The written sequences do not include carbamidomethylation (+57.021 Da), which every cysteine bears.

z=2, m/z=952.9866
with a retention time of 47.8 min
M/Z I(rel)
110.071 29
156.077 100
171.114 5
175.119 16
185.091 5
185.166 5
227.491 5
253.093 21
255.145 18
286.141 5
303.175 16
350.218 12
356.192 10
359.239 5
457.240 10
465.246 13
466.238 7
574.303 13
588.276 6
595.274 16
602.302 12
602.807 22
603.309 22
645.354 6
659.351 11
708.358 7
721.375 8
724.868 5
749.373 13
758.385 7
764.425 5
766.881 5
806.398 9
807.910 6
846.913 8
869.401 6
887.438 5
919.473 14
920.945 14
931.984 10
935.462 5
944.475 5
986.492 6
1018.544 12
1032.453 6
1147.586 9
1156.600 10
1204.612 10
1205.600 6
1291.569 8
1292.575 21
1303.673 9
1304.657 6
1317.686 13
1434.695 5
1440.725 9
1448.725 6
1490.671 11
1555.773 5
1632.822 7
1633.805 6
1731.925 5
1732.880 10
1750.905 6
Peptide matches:
#1 VIHDHFGIVEGLMTTVH | almost certain
Modified residues: none; Elemental formula: C86H133N23O24S; Calculated monoisotopic mass: 1903.9615 Da; Bonds covered: 15 of 16; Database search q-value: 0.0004; Termini: one end was not made by the enzyme; Residues the ladder does not order: V1-I2
Assigned peaks:
- 110.07: imm H
- 156.08: y1
- 171.11: internal GI
- 185.17: a2
- 253.09: internal HD
- 255.15: y2
- 286.14: internal VEG
- 350.22: b3
- 356.19: y3
- 457.24: y4
- 465.25: b4
- 574.30: b10++
- 588.28: y5
- 602.30: b5
- 602.81: b11++
- 603.31: b11++ isotope
- 659.35: b12++
- 721.38: a6
- 724.87: b13++
- 749.37: b6
- 758.39: y7
- 806.40: b7
- 846.91: y15++
- 887.44: y8
- 919.47: b8
- 944.48: precursor-NH3++
- 986.49: y9
- 1018.54: b9
- 1147.59: b10
- 1156.60: y11
- 1204.61: b11
- 1303.67: y12
- 1317.69: b12
- 1440.73: y13
- 1448.73: b13
- 1555.77: y14
- 1632.82: b15-H2O

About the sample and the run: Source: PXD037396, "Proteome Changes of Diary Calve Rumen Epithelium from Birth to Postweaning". The sample comes from Bos taurus. Recorded for this sample: strain: Holstein; material: rumen epithelium. Enzymatic digestion was performed using trypsin. Spectra were recorded on Q Exactive HF using HCD fragmentation.